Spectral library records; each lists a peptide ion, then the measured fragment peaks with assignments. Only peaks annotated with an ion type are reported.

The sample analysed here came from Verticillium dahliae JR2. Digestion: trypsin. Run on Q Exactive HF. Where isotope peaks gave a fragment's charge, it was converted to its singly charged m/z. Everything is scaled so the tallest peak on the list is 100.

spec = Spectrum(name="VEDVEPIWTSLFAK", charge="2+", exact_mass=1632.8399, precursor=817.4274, peakList={120.081: (3, "imm F"), 129.103: (2, "y1-H2O"), 147.113: (2, "y1"), 159.092: (3, "imm W"), 183.150: (6, "internal PI-CO"), 187.108: (14, "internal DV-CO"), 201.124: (22, "a2"), 211.108: (2, "b2-H2O"), 211.145: (5, "internal PI"), 215.103: (7, "internal DV"), 218.150: (3, "y2"), 227.066: (2, "internal ED-H2O"), 229.119: (28, "b2"), 245.077: (9, "internal ED"), 316.151: (2, "a3"), 326.135: (6, "b3-H2O"), 344.146: (67, "b3"), 365.219: (6, "y3"), 397.222: (5, "internal PIW"), 415.219: (15, "a4"), 443.214: (10, "b4"), 473.190: (11, "internal EDVE"), 478.303: (4, "y4"), 498.273: (5, "internal PIWT"), 544.265: (2, "a5"), 565.338: (9, "y5"), 572.255: (3, "b5"), 585.306: (3, "internal PIWTS"), 666.383: (14, "y6"), 698.392: (4, "internal PIWTSL"), 852.464: (23, "y7"), 965.547: (5, "y8"), 1044.581: (3, "y9-H2O"), 1062.601: (100, "y9"), 1173.636: (4, "y10-H2O"), 1174.620: (2, "y10-NH3"), 1191.643: (27, "y10"), 1290.712: (6, "y11"), 1405.739: (20, "y12"), 1534.771: (1, "y13")})
Confidence: almost certain, 99%

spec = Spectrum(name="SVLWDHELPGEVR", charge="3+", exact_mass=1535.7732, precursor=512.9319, peakList={110.072: (14, "imm H"), 158.093: (5, "y1-NH3"), 159.092: (7, "imm W"), 159.113: (100, "a2"), 175.119: (15, "y1"), 187.108: (21, "b2"), 201.124: (8, "internal EV-CO"), 225.099: (4, "internal DH-CO"), 229.119: (5, "internal EV"), 253.094: (10, "internal DH"), 267.109: (8, "internal HE"), 274.187: (29, "y2"), 279.156: (8, "y5²⁺"), 284.125: (3, "internal PGE"), 362.183: (2, "internal HEL-H2O"), 380.192: (4, "internal HEL"), 382.137: (11, "internal DHE"), 383.191: (2, "internal PGEV"), 415.198: (2, "internal LWD"), 439.173: (5, "internal WDH"), 460.252: (10, "y4"), 495.222: (3, "internal DHEL"), 540.284: (3, "y5-NH3"), 552.260: (4, "internal LWDH"), 557.305: (83, "y5"), 568.216: (6, "internal WDHE"), 670.392: (34, "y6"), 781.418: (3, "y7-H2O"), 799.432: (37, "y7"), 867.404: (3, "b7"), 936.490: (40, "y8"), 1051.515: (29, "y9"), 1237.603: (15, "y10"), 1350.681: (34, "y11")})
Confidence: almost certain, 99%

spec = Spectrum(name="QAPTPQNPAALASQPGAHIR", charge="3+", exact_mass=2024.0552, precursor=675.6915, peakList={155.081: (13, "internal PG"), 157.133: (5, "internal AL-CO"), 169.097: (2, "internal AP"), 171.113: (9, "internal PT-CO"), 172.108: (13, "a2"), 175.118: (7, "y1"), 182.092: (5, "b2-H2O"), 185.128: (2, "internal AL"), 199.107: (6, "internal PT"), 200.102: (8, "b2"), 212.102: (2, "internal NP"), 216.097: (2, "internal SQ"), 226.118: (10, "internal PQ"), 240.134: (7, "internal PAA"), 288.201: (3, "y2"), 340.161: (18, "internal PQN"), 354.176: (2, "internal NPAA"), 380.193: (5, "b4-H2O"), 425.264: (2, "y3"), 476.257: (2, "internal PGAHI"), 495.255: (2, "b5"), 508.253: (3, "internal PQNPA"), 553.317: (8, "y5"), 579.284: (7, "internal PQNPAA"), 623.313: (2, "b6"), 650.373: (100, "y6"), 719.348: (9, "b7-H2O"), 720.340: (7, "b7-NH3"), 737.354: (7, "b7"), 761.401: (2, "y7-NH3"), 778.424: (11, "y7"), 814.439: (9, "y16²⁺"), 848.433: (7, "y8-NH3"), 856.446: (2, "y17-NH3²⁺"), 865.465: (36, "y8"), 936.500: (35, "y9"), 958.464: (13, "b10-H2O"), 976.482: (3, "b10"), 1032.565: (9, "y10-NH3"), 1049.584: (18, "y10"), 1120.623: (15, "y11"), 1288.713: (25, "y13"), 1402.748: (5, "y14")})
Confidence: almost certain, 99%

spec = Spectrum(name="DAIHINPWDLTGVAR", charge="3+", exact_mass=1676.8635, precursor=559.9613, peakList={159.092: (46, "imm W"), 175.120: (19, "y1"), 229.129: (5, "y2-NH3"), 246.156: (5, "y2"), 251.152: (6, "internal IH"), 256.144: (7, "internal PW-CO"), 284.138: (7, "internal PW"), 345.223: (5, "y3"), 399.166: (16, "internal PWD"), 402.246: (67, "y4"), 437.215: (34, "b4"), 503.295: (68, "y5"), 522.307: (4, "a5"), 550.299: (27, "b5"), 616.379: (48, "y6"), 647.309: (4, "b6-NH3"), 664.341: (70, "b6"), 713.395: (6, "y7-H2O"), 731.404: (100, "y7"), 761.394: (18, "b7"), 1062.491: (17, "b9")})
Confidence: almost certain, 99%